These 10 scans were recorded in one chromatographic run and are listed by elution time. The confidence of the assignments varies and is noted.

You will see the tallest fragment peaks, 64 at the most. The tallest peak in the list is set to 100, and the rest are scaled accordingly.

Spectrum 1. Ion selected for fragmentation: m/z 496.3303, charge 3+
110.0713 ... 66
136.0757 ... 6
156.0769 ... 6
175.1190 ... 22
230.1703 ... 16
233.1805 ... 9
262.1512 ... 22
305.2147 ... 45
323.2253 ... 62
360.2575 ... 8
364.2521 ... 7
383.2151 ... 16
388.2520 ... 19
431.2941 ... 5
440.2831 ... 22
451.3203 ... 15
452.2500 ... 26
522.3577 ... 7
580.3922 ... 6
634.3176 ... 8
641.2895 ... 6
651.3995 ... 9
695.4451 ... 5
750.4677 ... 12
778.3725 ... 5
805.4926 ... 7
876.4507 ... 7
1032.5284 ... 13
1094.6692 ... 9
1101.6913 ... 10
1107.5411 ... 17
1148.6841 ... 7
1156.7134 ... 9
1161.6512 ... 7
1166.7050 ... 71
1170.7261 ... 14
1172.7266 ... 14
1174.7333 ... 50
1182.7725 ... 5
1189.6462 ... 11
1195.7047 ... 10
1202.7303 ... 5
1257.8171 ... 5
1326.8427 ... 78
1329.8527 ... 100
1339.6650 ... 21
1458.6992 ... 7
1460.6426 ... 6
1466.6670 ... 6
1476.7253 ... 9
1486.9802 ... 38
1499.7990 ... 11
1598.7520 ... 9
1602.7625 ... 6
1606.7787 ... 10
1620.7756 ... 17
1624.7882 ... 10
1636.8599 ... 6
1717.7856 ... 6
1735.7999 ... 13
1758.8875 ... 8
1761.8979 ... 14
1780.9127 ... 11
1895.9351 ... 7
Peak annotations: -
Top candidate: no peptide assigned
Precursor neutral mass: 1485.969 Da

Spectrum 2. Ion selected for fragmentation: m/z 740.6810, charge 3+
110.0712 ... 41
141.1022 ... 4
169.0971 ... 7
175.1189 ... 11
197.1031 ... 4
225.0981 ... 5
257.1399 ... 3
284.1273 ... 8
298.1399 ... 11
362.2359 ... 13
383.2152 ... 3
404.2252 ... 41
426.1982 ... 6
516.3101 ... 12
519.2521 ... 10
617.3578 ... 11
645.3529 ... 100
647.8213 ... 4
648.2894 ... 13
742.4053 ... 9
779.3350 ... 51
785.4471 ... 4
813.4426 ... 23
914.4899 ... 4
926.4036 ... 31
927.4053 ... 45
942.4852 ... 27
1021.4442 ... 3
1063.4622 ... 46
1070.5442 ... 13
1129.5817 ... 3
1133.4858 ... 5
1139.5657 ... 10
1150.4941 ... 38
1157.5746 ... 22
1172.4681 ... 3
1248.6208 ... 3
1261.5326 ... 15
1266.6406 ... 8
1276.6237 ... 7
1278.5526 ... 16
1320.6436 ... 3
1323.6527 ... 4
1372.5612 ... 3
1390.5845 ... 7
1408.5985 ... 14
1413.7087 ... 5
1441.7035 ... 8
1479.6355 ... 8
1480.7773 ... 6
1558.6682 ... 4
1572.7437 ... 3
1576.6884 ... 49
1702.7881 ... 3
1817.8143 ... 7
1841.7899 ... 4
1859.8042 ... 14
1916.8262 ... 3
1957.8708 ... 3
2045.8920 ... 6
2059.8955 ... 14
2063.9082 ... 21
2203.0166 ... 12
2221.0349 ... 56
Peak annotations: 175.12 is y1 +R, 404.23 is y4 +GTA, 519.25 is y5 +D, 648.29 is y6 +E, 779.34 is y7 +M, 926.40 is y8 +F, 1063.46 is y9 +H, 1150.49 is y10 +S, 1278.55 is y11 +Q, 362.24 is b1 +(tmtpro)-G, 516.31 is b3 +PG, 645.35 is b4 +E, 742.41 is b5 +P, 813.44 is b6 +A, 942.49 is b7 +E, 1070.54 is b8 +Q, 1157.57 is b9 +S, 647.82 is b10^2 +H, 1441.70 is b11 +F, 1572.74 is b12 +M, 1261.53 is y11-NH3, 1558.67 is y14-NH3, 1841.79 is y17-NH3, 1139.57 is b9-H2O, 1276.62 is b10-H2O, 1957.87 is b16-NH3, 617.36 is a4, 785.45 is a6, 914.49 is a7, 1129.58 is a9, 1413.71 is a11, 141.10 is int(PA-CO), 169.10 is int(PA), 197.10 is int(SH-CO), 225.10 is int(SH), 298.14 is int(EPA), 426.20 is int(PAEQ), 110.07 is immonium H
Top candidate: (tmtpro)-GPGEPAEQSHFMEDGTAR 0.99
PTMs: a TMTpro tag on the N-terminus | Elemental formula: C87[13C]7H143N25[15N]2O33S | Theoretical neutral mass: 2219.0238 Da | Precursor neutral mass: 2219.021 Da | Order taken from the database: P2-G3, G15-A17

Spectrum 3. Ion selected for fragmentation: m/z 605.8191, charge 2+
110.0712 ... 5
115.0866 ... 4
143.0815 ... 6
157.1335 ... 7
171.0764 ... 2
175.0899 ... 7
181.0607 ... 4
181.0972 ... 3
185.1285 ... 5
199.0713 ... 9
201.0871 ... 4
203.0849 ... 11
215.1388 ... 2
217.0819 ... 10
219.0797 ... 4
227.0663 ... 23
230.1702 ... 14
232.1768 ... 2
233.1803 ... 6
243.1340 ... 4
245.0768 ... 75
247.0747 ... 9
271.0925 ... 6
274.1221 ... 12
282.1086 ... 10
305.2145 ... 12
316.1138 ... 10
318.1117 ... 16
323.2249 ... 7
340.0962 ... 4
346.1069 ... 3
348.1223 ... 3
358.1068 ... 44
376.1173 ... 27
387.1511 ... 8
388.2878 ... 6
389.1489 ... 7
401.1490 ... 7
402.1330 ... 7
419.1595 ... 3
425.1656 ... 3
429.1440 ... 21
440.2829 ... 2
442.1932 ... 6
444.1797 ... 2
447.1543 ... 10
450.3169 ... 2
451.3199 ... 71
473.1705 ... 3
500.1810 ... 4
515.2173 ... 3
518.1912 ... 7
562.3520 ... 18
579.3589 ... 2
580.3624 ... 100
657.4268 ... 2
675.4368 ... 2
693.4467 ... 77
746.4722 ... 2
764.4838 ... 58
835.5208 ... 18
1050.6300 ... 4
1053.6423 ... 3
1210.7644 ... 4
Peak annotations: 451.32 is y1 +K(tmtpro), 580.36 is y2 +E, 693.45 is y3 +L, 764.48 is y4 +A, 447.15 is b4, 518.19 is b5 +A, 562.35 is y2-H2O, 675.44 is y3-H2O, 746.47 is y4-H2O, 429.14 is b4-H2O, 500.18 is b5-H2O, 419.16 is a4, 157.13 is int(AL-CO), 185.13 is int(AL), 215.14 is int(LE-CO), 243.13 is int(LE), 305.21 is tag ion
Top candidate: (ac)-MADSALEK(tmtpro) 0.15; or (ac)-MADSAELK(tmtpro) 0.15
The peaks leave doubt about the order of one residue pair.
Precursor neutral mass: 1209.624 Da

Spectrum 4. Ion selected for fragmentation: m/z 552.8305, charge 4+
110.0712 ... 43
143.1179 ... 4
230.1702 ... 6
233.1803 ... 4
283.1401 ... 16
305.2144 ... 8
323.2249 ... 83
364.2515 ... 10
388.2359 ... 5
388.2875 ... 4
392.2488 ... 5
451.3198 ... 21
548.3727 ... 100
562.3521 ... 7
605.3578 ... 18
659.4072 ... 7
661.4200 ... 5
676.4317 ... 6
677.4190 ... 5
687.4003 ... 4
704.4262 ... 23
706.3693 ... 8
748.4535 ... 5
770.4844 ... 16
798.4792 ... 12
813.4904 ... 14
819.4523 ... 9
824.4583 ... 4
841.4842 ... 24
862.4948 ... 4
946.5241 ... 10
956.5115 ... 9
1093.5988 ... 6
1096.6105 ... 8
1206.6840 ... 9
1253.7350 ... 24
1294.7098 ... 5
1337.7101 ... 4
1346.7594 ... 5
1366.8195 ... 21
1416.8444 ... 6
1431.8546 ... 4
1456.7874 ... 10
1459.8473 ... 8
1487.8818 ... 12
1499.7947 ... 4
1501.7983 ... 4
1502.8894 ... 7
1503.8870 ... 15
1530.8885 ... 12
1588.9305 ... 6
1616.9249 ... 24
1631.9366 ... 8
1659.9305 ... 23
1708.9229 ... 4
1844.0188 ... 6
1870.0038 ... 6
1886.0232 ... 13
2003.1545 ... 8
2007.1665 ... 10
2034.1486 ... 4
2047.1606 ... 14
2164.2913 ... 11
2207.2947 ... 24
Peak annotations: -
Top candidate: not identified
Precursor neutral mass: 2207.293 Da

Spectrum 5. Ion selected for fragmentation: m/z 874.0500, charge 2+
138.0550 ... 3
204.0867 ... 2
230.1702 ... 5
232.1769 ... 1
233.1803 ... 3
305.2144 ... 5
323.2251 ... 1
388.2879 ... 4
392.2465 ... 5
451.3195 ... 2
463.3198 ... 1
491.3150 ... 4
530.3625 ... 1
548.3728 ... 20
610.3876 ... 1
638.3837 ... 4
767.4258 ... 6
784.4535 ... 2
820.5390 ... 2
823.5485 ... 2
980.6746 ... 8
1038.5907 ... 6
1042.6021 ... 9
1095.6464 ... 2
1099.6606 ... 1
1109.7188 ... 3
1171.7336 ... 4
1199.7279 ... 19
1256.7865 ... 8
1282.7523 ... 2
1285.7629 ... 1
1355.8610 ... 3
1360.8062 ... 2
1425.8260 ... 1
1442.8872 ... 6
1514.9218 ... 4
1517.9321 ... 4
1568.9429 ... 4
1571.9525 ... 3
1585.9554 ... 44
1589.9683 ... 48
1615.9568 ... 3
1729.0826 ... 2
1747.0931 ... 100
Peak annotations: 451.32 is y1 +K(tmtpro), 548.37 is y2 +P, 980.67 is y3 +K(tmtpro), 1109.72 is y4 +E, 1256.79 is y5 +F, 1355.86 is y6 +V, 392.25 is b1 +(tmtpro)-S, 491.32 is b2 +V, 638.38 is b3 +F, 767.43 is b4 +E, 1199.73 is b5 +K(tmtpro), 530.36 is y2-H2O, 463.32 is a2, 610.39 is a3, 1171.73 is a5, 1747.09 is precursor, 305.21 is tag ion
Top candidate: (tmtpro)-SVFEK(tmtpro)PK(tmtpro) 0.99
PTMs: a TMTpro tag on the N-terminus, a TMTpro tag on K5 and a TMTpro tag on K7 | Elemental formula: C63[13C]21H138N12[15N]6O20 | Theoretical neutral mass: 1746.0861 Da | Precursor neutral mass: 1746.085 Da | Order taken from the database: none

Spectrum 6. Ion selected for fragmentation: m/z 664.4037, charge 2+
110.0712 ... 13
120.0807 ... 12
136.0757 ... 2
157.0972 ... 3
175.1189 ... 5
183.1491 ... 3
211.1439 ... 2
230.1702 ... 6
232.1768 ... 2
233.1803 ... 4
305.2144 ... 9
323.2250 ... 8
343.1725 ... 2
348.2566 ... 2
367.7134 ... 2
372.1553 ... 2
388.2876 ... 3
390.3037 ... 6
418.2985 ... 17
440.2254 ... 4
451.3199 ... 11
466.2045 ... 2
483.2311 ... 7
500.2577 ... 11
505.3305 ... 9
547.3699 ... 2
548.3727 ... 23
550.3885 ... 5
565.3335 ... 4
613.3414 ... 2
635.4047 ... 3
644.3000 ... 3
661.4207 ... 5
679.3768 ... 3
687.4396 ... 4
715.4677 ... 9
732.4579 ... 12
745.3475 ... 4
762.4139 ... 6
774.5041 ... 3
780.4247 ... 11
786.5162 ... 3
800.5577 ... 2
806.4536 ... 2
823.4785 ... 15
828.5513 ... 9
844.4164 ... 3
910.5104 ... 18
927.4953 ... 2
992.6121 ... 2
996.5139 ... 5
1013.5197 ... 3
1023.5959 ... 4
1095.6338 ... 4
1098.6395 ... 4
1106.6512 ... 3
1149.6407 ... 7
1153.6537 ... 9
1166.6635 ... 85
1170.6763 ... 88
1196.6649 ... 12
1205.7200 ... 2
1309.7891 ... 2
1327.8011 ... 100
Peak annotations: 175.12 is y1 +R, 500.26 is y6, 613.34 is y7 +L, 823.48 is y9 +PL, 910.51 is y10 +S, 418.30 is b1 +(tmtpro)-L, 505.33 is b2 +S, 715.47 is b4 +PL, 828.55 is b5 +L, 483.23 is y6-NH3, 806.45 is y9-NH3, 390.30 is a1, 800.56 is a5, 1327.80 is precursor, 305.21 is tag ion
Top candidate: (tmtpro)-LSPLLPGGGGR 0.75
Precursor neutral mass: 1326.793 Da
Probably mixed in: (tmtpro)-IM(ox)NTFSVM(ox)PSPK(tmtpro), 3+, precursor 664.70. Ions: 451.32 is y1, 548.37 is y2, 565.33 is b2, 635.40 is y3, 679.38 is b3, 732.46 is y4, 780.42 is b4, 927.50 is b5

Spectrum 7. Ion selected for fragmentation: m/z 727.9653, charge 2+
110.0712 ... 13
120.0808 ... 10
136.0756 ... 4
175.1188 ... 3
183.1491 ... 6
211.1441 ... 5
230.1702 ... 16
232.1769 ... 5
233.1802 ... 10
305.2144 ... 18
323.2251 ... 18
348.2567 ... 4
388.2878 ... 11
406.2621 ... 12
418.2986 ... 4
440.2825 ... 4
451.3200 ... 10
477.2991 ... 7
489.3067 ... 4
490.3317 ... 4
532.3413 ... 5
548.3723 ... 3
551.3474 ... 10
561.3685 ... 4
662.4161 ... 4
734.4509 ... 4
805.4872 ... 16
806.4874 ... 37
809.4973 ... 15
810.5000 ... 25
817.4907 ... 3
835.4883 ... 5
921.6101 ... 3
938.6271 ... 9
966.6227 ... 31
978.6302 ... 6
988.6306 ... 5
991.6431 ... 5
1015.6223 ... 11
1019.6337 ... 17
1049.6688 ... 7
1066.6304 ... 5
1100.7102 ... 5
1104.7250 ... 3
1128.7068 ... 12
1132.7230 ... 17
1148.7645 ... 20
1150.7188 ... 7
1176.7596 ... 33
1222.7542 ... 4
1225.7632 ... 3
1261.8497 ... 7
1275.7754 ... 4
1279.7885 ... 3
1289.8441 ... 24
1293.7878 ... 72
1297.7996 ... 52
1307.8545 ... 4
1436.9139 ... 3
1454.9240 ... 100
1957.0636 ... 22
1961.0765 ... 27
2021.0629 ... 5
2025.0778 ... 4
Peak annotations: 489.31 is y4, 921.61 is y5 +K(tmtpro), 978.63 is y6 +G, 1049.67 is y7 +A, 406.26 is b1 +(tmtpro)-T, 477.30 is b2 +A, 966.62 is b4 +GK(tmtpro), 532.34 is b5^2 +P, 1176.76 is b6 +I, 1289.84 is b7 +L, 938.63 is a4, 1148.76 is a6, 1261.85 is a7, 1454.92 is precursor, 120.08 is immonium F, 305.21 is tag ion
Top candidate: (tmtpro)-TAGK(tmtpro)PILF 0.99
PTMs: a TMTpro tag on the N-terminus and a TMTpro tag on K4 | Elemental formula: C57[13C]14H117N11[15N]4O16 | Theoretical neutral mass: 1453.9154 Da | Precursor neutral mass: 1453.916 Da | Order taken from the database: none

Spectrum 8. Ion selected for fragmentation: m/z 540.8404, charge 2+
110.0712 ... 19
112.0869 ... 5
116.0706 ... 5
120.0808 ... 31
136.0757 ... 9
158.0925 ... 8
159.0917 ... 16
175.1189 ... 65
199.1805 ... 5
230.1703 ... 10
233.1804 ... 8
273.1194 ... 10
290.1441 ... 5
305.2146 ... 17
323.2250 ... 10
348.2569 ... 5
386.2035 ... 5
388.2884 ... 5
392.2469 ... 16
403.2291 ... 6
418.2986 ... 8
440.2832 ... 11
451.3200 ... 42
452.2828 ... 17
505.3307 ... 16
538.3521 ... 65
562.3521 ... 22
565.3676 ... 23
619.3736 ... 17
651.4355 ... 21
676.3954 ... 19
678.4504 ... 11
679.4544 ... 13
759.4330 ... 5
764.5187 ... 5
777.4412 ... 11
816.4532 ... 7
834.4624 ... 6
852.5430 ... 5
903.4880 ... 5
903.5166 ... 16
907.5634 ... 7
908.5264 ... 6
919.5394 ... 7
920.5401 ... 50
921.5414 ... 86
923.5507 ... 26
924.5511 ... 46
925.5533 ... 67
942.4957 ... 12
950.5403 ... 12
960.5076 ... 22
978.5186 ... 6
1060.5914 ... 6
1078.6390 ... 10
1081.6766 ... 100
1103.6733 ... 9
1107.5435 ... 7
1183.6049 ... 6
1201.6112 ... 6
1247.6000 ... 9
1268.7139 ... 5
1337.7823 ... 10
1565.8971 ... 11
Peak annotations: -
Top candidate: unassigned
Precursor neutral mass: 1079.666 Da

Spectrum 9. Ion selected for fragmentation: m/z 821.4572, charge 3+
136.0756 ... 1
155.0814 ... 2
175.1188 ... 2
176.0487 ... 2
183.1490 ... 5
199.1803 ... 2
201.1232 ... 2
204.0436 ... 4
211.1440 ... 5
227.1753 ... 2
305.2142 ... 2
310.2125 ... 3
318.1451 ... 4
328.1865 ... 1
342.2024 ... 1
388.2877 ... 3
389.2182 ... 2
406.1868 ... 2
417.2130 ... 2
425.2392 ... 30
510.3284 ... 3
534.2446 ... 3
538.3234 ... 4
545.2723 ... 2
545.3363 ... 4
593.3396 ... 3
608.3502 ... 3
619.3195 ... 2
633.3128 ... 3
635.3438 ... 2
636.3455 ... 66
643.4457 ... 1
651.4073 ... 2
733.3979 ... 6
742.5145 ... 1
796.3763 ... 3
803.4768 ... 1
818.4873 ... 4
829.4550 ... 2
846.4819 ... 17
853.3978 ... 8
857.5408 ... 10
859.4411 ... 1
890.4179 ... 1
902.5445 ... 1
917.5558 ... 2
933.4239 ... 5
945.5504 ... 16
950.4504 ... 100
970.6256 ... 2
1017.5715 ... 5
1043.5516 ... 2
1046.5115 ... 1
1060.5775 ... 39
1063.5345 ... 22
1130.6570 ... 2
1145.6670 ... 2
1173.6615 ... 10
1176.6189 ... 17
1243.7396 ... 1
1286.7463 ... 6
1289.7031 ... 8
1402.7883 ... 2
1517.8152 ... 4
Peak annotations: -
Top candidate: no peptide assigned
Precursor neutral mass: 2461.350 Da

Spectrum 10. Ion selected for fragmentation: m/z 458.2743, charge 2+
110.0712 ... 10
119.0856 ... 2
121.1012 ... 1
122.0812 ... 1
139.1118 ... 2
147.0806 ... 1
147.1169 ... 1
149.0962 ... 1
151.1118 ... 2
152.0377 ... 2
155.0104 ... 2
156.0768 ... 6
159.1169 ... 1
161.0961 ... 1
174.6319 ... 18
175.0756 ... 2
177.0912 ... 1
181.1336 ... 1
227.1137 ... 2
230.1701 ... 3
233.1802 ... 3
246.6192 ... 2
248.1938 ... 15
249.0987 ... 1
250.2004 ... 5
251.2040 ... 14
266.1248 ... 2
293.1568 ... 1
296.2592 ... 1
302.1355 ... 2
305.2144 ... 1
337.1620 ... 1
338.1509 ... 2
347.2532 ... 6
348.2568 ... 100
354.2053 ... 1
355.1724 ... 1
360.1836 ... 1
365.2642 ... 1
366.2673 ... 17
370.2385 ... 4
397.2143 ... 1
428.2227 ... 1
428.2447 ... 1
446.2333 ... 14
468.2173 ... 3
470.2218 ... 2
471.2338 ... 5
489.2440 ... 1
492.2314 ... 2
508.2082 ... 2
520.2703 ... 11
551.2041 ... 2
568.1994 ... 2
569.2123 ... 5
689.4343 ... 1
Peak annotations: -
Top candidate: none found
Precursor neutral mass: 914.534 Da

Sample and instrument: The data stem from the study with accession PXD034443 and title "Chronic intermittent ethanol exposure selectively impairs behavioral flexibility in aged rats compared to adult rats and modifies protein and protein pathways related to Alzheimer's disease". This sample is of Rattus norvegicus origin. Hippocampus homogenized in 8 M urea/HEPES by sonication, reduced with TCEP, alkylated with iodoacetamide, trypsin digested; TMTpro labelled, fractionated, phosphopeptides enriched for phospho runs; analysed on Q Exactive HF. Proteins were subjected to digestion with trypsin. The instrument in this experiment was Q Exactive HF.